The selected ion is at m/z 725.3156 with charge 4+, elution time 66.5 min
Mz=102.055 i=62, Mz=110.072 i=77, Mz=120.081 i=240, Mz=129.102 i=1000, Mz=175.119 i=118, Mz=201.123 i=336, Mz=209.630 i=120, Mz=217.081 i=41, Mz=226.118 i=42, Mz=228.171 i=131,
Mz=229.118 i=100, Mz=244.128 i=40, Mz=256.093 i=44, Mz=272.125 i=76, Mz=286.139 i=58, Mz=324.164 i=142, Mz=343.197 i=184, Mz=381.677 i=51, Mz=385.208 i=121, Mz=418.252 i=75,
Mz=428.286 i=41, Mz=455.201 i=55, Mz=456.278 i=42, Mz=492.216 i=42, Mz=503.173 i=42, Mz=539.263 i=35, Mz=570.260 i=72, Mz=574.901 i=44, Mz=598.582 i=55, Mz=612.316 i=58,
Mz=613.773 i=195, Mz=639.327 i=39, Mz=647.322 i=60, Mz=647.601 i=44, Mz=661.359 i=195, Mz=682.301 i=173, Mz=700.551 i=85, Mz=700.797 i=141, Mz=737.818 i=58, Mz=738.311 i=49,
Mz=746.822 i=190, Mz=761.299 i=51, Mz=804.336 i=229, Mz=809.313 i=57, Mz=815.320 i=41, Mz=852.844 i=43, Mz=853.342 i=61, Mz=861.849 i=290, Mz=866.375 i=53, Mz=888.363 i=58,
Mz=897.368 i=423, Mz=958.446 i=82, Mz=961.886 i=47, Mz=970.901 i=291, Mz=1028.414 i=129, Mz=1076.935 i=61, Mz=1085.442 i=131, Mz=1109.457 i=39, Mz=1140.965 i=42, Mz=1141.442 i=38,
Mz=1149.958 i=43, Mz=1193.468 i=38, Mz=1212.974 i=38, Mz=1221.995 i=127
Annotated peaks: 175.119 (y1), 418.252 (y3), 209.630 (y3(2+)), 647.322 (y5), 324.164 (y5(2+)), 381.677 (y6(2+)), 570.260 (y9(2+)), 613.773 (y10(2+)), 682.301 (y11(2+)), 455.201 (y11(3+)), 746.822 (y12(2+)), 804.336 (y13(2+)), 861.849 (y14(2+)), 574.901 (y14(3+)), 897.368 (y15(2+)), 598.582 (y15(3+)), 970.901 (y16(2+)), 647.601 (y16(3+)), 1028.414 (y17(2+)), 1085.442 (y18(2+)), 1149.958 (y19(2+)), 1193.468 (y20(2+)), 1221.995 (y21(2+)), 700.551 (y24(4+)), 228.171 (b2), 343.197 (b3), 456.278 (b4), 958.446 (b9), 737.818 (y12-18(2+)), 738.311 (y12-17(2+)), 852.844 (y14-18(2+)), 853.342 (y14-17(2+)), 888.363 (y15-18(2+)), 961.886 (y16-18(2+)), 1076.935 (y18-17(2+)), 1140.965 (y19-18(2+)), 1141.442 (y19-17(2+)), 1212.974 (y21-18(2+)), 428.286 (a4), 201.123 (internal-DI-28), 217.081 (internal-SE), 229.118 (internal-DI), 244.128 (internal-KD), 286.139 (internal-DIG), 102.055 (imm E), 110.072 (imm H), 120.081 (imm F), 700.797 (y24(4+) iso1)
Proposed peptides: {"VKDIGSENDFADDEHSTFEDNDSRR": "secure"}
PTMs: none
Monoisotopic mass: 2897.2336 Da
Share of listed intensity explained: 73%
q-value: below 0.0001
Protein's organism: Mus musculus
Precursor neutral mass: 2897.233 Da
Residues whose order the peaks leave open: T17-E19, N21-D22, S23-R24

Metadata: The biological material was derived from Mus musculus. Sample conditions: genotype: wild type; material: forebrain; extract: integral membrane fraction (carbonate-extracted); time: adult. The protease here was trypsin.